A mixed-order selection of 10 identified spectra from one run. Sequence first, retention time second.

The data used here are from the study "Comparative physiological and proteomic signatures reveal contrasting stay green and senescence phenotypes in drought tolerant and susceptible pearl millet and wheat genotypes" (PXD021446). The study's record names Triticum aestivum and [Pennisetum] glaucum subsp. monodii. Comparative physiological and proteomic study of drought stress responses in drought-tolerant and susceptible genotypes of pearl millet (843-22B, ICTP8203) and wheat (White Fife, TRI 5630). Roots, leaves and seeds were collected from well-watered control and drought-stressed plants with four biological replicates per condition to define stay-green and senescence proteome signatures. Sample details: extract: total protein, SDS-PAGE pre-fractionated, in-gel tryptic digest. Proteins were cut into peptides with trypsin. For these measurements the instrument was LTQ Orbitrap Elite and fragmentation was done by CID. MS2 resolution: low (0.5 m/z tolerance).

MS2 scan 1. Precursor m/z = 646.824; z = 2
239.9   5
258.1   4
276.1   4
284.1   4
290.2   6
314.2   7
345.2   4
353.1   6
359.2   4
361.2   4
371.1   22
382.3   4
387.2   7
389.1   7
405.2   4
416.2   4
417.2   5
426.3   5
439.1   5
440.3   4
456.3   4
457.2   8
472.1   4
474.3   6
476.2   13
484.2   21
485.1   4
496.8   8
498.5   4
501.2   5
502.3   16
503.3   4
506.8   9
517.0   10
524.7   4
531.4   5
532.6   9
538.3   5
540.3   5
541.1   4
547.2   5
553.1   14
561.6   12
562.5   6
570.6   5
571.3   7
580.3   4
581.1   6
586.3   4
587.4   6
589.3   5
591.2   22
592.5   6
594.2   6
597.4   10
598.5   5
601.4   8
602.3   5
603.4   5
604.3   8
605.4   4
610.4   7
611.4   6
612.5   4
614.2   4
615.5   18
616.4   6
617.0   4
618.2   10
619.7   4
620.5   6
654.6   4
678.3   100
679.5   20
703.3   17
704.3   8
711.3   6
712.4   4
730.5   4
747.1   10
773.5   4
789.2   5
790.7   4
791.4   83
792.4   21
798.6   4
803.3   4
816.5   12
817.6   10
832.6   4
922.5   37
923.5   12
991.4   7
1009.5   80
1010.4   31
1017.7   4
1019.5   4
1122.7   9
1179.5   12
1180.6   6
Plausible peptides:
1. IGISMISDAEEK	99%
Peaks accounted for: 284.1 [b3]; 353.1 [b4-H2O]; 371.1 [b4]; 405.2 [y3]; 474.3 [a5]; 476.2 [y4]; 484.2 [b5-H2O]; 485.1 [b5-H2O+i]; 502.3 [b5]; 503.3 [b5+i]; 591.2 [y5]; 597.4 [b6-H2O]; 598.5 [b6-H2O+i]; 615.5 [b6]; 616.4 [b6+i]; 678.3 [y6]; 679.5 [y6+i]; 791.4 [y7]; 792.4 [y7+i]; 922.5 [y8]; 923.5 [y8+i]; 991.4 [y9-H2O]; 1009.5 [y9]; 1010.4 [y9+i]; 1122.7 [y10]; 1179.5 [y11]; 1180.6 [y11+i]
RT (min): 76.0

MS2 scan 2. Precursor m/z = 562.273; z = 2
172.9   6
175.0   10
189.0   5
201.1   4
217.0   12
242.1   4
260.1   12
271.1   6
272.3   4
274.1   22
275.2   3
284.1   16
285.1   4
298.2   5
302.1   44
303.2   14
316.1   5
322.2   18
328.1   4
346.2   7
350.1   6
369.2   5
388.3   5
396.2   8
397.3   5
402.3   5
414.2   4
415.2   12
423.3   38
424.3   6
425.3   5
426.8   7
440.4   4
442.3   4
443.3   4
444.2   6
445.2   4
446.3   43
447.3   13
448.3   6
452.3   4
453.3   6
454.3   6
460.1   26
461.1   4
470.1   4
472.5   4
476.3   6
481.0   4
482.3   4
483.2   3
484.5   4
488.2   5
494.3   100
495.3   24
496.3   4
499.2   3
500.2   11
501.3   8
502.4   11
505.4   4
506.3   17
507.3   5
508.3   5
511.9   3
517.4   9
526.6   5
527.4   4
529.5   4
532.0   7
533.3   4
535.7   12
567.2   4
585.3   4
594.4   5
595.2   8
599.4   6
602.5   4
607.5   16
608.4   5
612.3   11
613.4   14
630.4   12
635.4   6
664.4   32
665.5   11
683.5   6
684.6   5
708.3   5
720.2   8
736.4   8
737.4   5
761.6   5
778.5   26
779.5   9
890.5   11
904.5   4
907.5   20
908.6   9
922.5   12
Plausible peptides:
1. TDENGIATFR	99%
Peaks accounted for: 175.0 [y1]; 322.2 [y2]; 328.1 [b3-H2O]; 346.2 [b3]; 423.3 [y3]; 424.3 [y3+i]; 442.3 [b4-H2O]; 476.3 [y4-H2O]; 494.3 [y4]; 495.3 [y4+i]; 500.2 [b5-NH3]; 517.4 [b5]; 607.5 [y5]; 608.4 [y5+i]; 612.3 [b6-H2O]; 613.4 [b6-NH3]; 630.4 [b6]; 664.4 [y6]; 665.5 [y6+i]; 778.5 [y7]; 779.5 [y7+i]; 890.5 [y8-NH3]; 907.5 [y8]; 908.6 [y8+i]
RT (min): 64.2

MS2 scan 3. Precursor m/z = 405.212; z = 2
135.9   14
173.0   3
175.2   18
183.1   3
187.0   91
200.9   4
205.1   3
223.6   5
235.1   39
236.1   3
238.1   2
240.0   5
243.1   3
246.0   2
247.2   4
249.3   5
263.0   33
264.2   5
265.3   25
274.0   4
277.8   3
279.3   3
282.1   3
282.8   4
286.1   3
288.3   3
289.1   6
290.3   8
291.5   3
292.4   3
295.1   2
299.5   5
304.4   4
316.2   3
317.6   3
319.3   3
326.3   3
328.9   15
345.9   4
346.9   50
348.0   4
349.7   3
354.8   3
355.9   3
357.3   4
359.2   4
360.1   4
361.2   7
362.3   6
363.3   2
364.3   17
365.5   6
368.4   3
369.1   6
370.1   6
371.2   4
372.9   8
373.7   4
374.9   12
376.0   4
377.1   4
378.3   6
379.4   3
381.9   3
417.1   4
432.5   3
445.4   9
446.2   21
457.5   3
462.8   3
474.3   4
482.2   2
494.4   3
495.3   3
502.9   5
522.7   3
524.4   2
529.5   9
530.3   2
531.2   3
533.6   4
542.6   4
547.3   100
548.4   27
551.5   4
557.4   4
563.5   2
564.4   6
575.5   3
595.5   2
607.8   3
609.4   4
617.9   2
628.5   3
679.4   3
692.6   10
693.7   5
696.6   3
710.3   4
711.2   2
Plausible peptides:
1. VYTVGDR	99%
Peaks accounted for: 135.9 [imm(Y)]; 175.2 [y1]; 235.1 [a2]; 263.0 [b2]; 265.3 [y5-H2O²⁺]; 346.9 [y3]; 364.3 [b3]; 445.4 [b4-H2O]; 446.2 [y4]; 547.3 [y5]; 548.4 [y5+i]; 710.3 [y6]; 711.2 [y6+i]
RT (min): 48.6

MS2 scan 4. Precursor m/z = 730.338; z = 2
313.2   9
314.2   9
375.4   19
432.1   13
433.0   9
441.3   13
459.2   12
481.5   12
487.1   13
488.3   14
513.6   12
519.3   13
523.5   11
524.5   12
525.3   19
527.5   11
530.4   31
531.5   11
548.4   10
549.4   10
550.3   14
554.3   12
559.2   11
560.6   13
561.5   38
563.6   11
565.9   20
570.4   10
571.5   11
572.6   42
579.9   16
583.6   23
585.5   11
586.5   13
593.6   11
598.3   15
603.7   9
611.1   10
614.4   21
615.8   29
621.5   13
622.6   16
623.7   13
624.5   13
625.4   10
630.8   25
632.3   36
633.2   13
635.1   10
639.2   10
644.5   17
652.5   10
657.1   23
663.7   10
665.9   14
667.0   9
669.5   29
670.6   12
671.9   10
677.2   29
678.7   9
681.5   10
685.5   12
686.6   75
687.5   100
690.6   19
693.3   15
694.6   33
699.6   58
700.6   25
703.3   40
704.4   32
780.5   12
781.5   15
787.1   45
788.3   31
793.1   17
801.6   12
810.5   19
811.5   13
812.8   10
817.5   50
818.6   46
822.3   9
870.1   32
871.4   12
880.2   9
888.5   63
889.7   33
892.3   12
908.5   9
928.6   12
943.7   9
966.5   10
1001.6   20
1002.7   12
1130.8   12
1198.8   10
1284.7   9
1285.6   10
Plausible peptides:
1. EAEELANAAEQER	99%
Peaks accounted for: 432.1 [y3]; 441.3 [b4-H2O]; 459.2 [b4]; 554.3 [b5-H2O]; 561.5 [y4]; 614.4 [y5-H2O]; 632.3 [y5]; 633.2 [y5+i]; 703.3 [y6]; 810.5 [b8-H2O]; 811.5 [b8-H2O+i]; 817.5 [y7]; 888.5 [y8]; 889.7 [y8+i]; 1001.6 [y9]; 1002.7 [y9+i]; 1130.8 [y10]; 1285.6 [b12]
RT (min): 60.6

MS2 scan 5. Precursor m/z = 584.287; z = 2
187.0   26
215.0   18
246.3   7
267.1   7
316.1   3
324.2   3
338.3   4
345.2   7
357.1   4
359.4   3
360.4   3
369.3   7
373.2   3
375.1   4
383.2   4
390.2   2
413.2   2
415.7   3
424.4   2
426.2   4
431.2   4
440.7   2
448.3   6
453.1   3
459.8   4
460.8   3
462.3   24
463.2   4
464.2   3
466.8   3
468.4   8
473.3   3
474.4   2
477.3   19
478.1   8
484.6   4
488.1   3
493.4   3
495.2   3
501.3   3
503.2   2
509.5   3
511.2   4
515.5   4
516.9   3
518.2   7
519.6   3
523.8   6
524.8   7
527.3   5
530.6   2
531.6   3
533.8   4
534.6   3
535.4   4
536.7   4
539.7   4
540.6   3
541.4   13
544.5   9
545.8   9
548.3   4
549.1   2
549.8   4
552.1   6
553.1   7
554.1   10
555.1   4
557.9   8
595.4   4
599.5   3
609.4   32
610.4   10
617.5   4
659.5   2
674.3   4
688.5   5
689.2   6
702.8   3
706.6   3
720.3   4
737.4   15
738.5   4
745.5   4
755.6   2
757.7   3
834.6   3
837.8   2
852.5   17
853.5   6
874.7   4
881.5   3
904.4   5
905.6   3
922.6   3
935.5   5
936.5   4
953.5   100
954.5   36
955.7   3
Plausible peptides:
1. TITDQFSEAR	99%
Peaks accounted for: 187.0 [a2]; 215.0 [b2]; 246.3 [y2]; 413.2 [b4-H2O]; 431.2 [b4]; 462.3 [y4]; 463.2 [y4+i]; 477.3 [y8²⁺]; 541.4 [b5-H2O]; 609.4 [y5]; 610.4 [y5+i]; 688.5 [b6-H2O]; 737.4 [y6]; 738.5 [y6+i]; 852.5 [y7]; 853.5 [y7+i]; 904.4 [b8-H2O]; 905.6 [b8-H2O+i]; 922.6 [b8]; 935.5 [y8-H2O]; 953.5 [y8]; 954.5 [y8+i]
RT (min): 64.9

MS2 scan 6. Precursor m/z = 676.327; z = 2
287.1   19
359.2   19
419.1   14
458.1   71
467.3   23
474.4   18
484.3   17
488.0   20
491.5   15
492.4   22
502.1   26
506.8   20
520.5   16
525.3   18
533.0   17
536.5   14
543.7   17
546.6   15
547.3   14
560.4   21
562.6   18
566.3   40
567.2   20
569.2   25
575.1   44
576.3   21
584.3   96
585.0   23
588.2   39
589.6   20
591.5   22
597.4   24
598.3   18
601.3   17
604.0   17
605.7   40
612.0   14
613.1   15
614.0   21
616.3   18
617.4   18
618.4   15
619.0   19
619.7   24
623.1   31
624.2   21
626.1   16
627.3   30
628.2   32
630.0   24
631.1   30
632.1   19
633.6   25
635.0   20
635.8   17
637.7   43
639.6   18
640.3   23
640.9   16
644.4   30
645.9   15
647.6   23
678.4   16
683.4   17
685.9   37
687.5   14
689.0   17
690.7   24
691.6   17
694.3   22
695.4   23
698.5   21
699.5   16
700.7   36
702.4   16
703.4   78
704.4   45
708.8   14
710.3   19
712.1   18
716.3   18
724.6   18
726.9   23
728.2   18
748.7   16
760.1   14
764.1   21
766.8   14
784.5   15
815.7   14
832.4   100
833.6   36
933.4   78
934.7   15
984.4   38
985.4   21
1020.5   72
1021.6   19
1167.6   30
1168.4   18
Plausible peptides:
1. IAFSTEDNDAIR	99%
Peaks accounted for: 359.2 [y3]; 474.4 [y4]; 584.3 [y10²⁺]; 588.2 [y5]; 703.4 [y6]; 704.4 [y6+i]; 832.4 [y7]; 833.6 [y7+i]; 933.4 [y8]; 1020.5 [y9]; 1021.6 [y9+i]; 1167.6 [y10]; 1168.4 [y10+i]
RT (min): 68.9

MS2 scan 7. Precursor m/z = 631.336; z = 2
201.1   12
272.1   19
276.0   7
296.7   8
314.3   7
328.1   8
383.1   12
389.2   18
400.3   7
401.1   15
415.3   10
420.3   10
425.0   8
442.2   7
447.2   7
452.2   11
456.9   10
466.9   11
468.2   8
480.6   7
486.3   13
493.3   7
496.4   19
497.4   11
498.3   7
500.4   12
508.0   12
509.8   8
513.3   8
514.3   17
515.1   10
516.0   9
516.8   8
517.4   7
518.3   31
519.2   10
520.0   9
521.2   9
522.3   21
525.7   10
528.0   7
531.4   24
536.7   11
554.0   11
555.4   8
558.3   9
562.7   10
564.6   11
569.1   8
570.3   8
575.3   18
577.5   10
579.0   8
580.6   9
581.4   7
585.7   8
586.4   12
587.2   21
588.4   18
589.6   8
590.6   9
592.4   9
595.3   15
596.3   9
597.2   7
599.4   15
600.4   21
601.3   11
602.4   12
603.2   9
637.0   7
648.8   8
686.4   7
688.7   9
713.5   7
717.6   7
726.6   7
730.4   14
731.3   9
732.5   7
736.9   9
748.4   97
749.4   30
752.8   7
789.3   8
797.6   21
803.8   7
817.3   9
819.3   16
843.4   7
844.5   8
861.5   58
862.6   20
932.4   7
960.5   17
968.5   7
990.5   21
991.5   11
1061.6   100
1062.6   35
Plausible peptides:
1. TVAELETELTR	99%
Peaks accounted for: 201.1 [b2]; 272.1 [b3]; 383.1 [b4-H2O]; 389.2 [y3]; 401.1 [b4]; 514.3 [b5]; 518.3 [y4]; 519.2 [y4+i]; 531.4 [y9²⁺]; 730.4 [y6-H2O]; 748.4 [y6]; 749.4 [y6+i]; 843.4 [y7-H2O]; 844.5 [y7-NH3]; 861.5 [y7]; 862.6 [y7+i]; 968.5 [b9-H2O]; 990.5 [y8]; 991.5 [y8+i]; 1061.6 [y9]; 1062.6 [y9+i]
RT (min): 76.4

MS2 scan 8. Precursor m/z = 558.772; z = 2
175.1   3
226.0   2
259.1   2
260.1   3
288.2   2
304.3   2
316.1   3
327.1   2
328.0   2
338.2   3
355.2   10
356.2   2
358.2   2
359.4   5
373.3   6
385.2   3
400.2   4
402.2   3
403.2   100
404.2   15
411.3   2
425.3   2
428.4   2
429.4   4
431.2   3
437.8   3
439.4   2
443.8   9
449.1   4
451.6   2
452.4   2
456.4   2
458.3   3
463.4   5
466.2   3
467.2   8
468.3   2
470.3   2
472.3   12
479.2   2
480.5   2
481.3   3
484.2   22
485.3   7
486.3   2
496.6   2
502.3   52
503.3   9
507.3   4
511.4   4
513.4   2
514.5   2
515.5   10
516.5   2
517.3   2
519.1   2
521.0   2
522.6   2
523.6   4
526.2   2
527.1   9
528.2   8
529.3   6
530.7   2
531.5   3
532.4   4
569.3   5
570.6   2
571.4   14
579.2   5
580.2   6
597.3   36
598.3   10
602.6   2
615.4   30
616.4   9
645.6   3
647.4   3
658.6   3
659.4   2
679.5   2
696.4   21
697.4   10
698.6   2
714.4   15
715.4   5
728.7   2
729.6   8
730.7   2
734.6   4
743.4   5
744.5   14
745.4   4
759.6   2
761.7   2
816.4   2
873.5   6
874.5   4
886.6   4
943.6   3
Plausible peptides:
1. ENEEIVPMR	99%
Peaks accounted for: 175.1 [y1]; 355.2 [b3-H2O]; 373.3 [b3]; 385.2 [y3-H2O]; 403.2 [y3]; 404.2 [y3+i]; 484.2 [b4-H2O]; 502.3 [y4]; 503.3 [y4+i]; 597.3 [b5-H2O]; 598.3 [b5-H2O+i]; 615.4 [y5]; 616.4 [y5+i]; 696.4 [b6-H2O]; 714.4 [b6]; 715.4 [b6+i]; 744.5 [y6]; 745.4 [y6+i]; 873.5 [y7]; 874.5 [y7+i]
RT (min): 64.5

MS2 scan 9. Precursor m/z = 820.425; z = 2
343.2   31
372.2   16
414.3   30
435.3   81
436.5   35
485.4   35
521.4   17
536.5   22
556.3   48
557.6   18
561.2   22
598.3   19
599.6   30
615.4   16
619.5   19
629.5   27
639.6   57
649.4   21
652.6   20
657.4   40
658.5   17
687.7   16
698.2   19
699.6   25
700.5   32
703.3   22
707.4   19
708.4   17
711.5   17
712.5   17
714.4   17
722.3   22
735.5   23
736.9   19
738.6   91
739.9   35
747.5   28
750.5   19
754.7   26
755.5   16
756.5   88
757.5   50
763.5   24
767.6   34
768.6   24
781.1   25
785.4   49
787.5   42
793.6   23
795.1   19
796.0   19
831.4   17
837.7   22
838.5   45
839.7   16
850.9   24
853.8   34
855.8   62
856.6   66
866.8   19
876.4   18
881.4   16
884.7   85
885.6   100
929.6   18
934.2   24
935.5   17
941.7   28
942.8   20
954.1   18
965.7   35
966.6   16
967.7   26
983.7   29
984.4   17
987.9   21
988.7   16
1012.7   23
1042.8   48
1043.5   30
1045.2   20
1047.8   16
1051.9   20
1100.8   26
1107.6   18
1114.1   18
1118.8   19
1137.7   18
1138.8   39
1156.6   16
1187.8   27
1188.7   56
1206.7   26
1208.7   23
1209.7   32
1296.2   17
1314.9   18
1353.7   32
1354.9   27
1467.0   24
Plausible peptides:
1. [+42.0106]-ASAAAAATQVGTYFLR	99%
Peaks accounted for: 343.2 [b4]; 414.3 [b5]; 435.3 [y3]; 485.4 [b6]; 556.3 [b7]; 598.3 [y4]; 649.4 [y12²⁺]; 657.4 [b8]; 658.5 [b8+i]; 756.5 [y6]; 757.5 [y6+i]; 785.4 [b9]; 1137.7 [y10-H2O]
RT (min): 106.2

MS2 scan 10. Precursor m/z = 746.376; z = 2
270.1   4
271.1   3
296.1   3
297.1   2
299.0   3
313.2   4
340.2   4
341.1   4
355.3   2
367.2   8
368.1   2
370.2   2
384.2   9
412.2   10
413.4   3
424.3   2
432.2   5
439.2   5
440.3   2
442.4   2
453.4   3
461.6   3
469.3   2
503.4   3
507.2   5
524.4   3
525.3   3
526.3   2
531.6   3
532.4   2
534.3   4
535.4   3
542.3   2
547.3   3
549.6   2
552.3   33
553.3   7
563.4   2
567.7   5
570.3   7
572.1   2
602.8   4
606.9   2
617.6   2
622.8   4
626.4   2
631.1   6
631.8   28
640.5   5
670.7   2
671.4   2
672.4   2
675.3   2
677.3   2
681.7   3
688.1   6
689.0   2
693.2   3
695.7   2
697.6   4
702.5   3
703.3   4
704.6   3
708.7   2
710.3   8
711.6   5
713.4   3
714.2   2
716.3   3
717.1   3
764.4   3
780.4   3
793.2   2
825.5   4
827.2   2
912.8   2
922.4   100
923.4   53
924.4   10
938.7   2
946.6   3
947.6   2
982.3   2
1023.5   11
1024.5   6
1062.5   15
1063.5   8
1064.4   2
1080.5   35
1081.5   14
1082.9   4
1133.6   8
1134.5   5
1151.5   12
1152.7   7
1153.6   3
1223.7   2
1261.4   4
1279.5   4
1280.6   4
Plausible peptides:
1. VLGAAGTPDYDGLSR	99%
Peaks accounted for: 270.1 [b3]; 313.2 [a4]; 384.2 [a5]; 412.2 [b5]; 413.4 [b5+i]; 432.2 [y4]; 469.3 [b6]; 547.3 [y5]; 552.3 [b7-H2O]; 553.3 [b7-H2O+i]; 570.3 [b7]; 631.8 [y13-H2O²⁺ or y13-NH3²⁺]; 710.3 [y6]; 764.4 [b9-H2O]; 922.4 [y8]; 923.4 [y8+i]; 1023.5 [y9]; 1024.5 [y9+i]; 1062.5 [y10-H2O]; 1080.5 [y10]; 1081.5 [y10+i]; 1133.6 [y11-H2O]; 1151.5 [y11]; 1152.7 [y11+i]; 1279.5 [y13]; 1280.6 [y13+i]
RT (min): 72.6